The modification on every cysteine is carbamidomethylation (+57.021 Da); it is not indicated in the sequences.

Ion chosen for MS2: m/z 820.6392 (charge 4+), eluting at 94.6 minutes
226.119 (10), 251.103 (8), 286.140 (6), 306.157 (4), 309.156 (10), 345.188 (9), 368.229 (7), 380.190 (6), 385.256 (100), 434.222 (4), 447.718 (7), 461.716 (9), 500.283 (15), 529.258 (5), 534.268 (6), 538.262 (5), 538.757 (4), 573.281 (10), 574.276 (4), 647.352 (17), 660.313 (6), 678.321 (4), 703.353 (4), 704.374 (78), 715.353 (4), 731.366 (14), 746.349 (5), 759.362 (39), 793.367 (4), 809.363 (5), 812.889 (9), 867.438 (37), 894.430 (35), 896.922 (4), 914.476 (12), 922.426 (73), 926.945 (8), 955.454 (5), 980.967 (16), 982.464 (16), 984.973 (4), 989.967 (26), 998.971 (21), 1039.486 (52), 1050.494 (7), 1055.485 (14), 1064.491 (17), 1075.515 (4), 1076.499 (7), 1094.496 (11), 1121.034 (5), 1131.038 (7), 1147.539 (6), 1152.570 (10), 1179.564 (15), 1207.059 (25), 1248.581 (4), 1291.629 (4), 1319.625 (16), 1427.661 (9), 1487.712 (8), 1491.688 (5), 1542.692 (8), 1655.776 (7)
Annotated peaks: 226.119 internal PGA; 286.140 internal LDG; 306.157 internal PAH; 345.188 b3; 368.229 y3-NH3; 385.256 y3; 434.222 y7^2+; 461.716 b7^2+; 500.283 y4; 534.268 internal PAHLD; 538.757 b9^2+; 573.281 b5; 574.276 b10^2+; 647.352 y5; 660.313 b12^2+; 704.374 y6; 731.366 a6; 759.362 b6; 812.889 b15^2+; 867.438 y7; 894.430 a7; 896.922 y16^2+; 922.426 b7; 926.945 b17^2+; 955.454 b18^2+; 980.967 y18^2+; 982.464 y8; 989.967 b19-H2O^2+; 998.971 b19^2+; 1039.486 y9; 1055.485 b20-H2O^2+; 1064.491 b20^2+; 1076.499 b9; 1121.034 b21^2+; 1131.038 y22^2+; 1147.539 b10; 1152.570 y10; 1179.564 y23^2+; 1207.059 b23^2+; 1248.581 b11; 1291.629 a12; 1319.625 b12; 1427.661 y13; 1487.712 b14; 1542.692 y14; 1655.776 y15
First choice: STRPMWYPGATAPAHLDGSMLGDYGFDPLR
How sure: confident, 99%
Modifications: none; Mass error: -0.0 ppm; Backbone bonds with an ion: 23 of 29; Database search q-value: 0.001; Source protein: Chlorophyll a-b binding protein, chloroplastic (CHLRE_12g508750v5, A8IKC8); Location: 26-55; Species: Chlamydomonas reinhardtii; Observed mass: 3278.528 Da; Order not shown by the fragments: S1-R3, P4-M5, P13-A14, P28-R30

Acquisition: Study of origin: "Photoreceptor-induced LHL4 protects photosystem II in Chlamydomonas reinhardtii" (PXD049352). The sample analysed here came from Chlamydomonas reinhardtii. Protease: trypsin. The instrument used was Orbitrap Exploris 480.